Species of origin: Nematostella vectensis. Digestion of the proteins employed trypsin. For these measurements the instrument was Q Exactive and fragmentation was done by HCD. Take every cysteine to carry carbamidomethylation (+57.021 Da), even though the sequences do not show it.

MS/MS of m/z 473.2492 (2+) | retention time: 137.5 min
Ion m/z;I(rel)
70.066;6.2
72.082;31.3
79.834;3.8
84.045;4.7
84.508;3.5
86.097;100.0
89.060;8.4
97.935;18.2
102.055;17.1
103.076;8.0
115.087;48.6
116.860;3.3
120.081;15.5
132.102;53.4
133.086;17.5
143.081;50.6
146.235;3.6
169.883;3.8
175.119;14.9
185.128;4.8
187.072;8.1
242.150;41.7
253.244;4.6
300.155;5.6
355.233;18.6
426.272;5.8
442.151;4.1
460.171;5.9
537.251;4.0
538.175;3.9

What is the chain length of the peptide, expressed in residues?
9 amino acid residues.

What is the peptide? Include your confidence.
{"[Carbamyl]-VVIADSGEL": 0.90}

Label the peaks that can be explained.
imm V (72.08) | imm E-H2O (84.05) | imm L/I (86.10) | imm E (102.06) | a1 (115.09) | y1 (132.10) | b1 (143.08) | internal IA (185.13) | internal AD (187.07) | b2 (242.15) | y3-H2O (300.16) | b3 (355.23) | b4 (426.27)

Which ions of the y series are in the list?
y1.

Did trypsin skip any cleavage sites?
No missed sites.